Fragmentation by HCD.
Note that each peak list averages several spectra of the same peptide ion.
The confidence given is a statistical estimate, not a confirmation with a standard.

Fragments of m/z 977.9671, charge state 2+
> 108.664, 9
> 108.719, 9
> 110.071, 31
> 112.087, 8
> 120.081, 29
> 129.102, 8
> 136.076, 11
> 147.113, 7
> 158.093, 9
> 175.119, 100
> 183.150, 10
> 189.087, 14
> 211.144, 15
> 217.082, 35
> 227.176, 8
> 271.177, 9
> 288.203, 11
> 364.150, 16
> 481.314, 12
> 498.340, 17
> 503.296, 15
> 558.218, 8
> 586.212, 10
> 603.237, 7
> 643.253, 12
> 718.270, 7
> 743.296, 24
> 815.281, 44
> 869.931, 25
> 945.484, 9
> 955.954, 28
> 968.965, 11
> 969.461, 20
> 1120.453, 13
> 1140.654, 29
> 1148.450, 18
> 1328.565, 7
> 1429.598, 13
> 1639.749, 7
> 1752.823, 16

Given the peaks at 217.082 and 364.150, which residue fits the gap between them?
Gap 147.068: phenylalanine (F), residue mass 147.068.

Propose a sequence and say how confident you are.
SEFAENDAYVHATPLIR + a sodium ion in place of a proton (+21.982 Da) (site open)
Match probability: 99%
Lower-ranked matches: -

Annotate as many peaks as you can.
110.071: Imm-H
112.087: Imm-R-NH3
120.081: Imm-F
136.076: Imm-Y
158.093: y_1-NH3
175.119: y_1
183.150: internal PL-CO
189.087: a_2
211.144: internal PL
217.082: b_2
227.176: internal LI
271.177: y_2-NH3
288.203: y_2
364.150: b_3
481.314: y_4-NH3
498.340: y_4
558.218: a_5
586.212: b_5
643.253: b_11++
815.281: b_7
869.931: y_15++
968.965: p-H2O++
969.461: p-NH3++
1120.453: a_10
1140.654: y_10
1148.450: b_10

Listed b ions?
b2, b3, b5, b7, b10 and b11.